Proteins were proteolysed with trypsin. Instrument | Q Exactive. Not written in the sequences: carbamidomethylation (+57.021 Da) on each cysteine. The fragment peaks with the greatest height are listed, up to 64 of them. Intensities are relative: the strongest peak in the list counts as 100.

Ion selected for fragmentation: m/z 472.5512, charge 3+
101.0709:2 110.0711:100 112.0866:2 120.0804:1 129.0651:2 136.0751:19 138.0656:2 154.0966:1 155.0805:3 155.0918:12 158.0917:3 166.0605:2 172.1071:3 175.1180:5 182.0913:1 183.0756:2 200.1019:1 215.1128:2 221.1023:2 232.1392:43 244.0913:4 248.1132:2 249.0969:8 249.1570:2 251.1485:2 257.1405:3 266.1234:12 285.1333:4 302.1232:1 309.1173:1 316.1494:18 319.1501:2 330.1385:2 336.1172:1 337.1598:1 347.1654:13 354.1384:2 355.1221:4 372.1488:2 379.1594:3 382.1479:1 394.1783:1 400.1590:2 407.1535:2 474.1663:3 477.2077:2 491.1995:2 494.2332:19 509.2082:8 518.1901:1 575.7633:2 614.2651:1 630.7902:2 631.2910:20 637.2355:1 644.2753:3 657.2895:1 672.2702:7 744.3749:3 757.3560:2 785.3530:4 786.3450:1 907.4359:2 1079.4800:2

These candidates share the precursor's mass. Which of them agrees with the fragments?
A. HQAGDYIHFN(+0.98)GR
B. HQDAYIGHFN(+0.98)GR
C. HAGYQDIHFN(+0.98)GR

Choose A, HQAGDYIHFN(+0.98)GR.

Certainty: secure
Fragment assignments: 101.07 is imm Q; 110.07 is imm H; 112.09 is imm R-NH3; 120.08 is imm F; 129.07 is AG internal; 136.08 is imm Y; 158.09 is y1-NH3; 172.11 is QA-CO internal; 175.12 is y1; 200.10 is QA internal; 215.11 is y2-NH3; 232.14 is y2; 244.09 is AGD internal; 248.11 is b2-H2O; 249.10 is b2-NH3; 251.15 is IH internal; 257.14 is HF-CO internal; 266.12 is b2; 285.13 is HF internal; 316.15 is y5^2; 319.15 is b3-H2O; 330.14 is y3-NH3; 336.12 is GDY internal; 337.16 is b3; 347.17 is y3; 372.15 is QAGD internal; 394.18 is b4; 400.16 is HFN(+0.98) internal; 407.15 is AGDY internal; 477.21 is y4-NH3; 491.20 is b5-H2O; 494.23 is y4; 509.21 is b5; 575.76 is y10^2; 614.27 is y5-NH3; 630.79 is y11-H2O^2; 631.29 is y5; 644.28 is a6; 672.27 is b6; 744.37 is y6; 757.36 is a7; 785.35 is b7; 907.44 is y7; 1079.48 is y9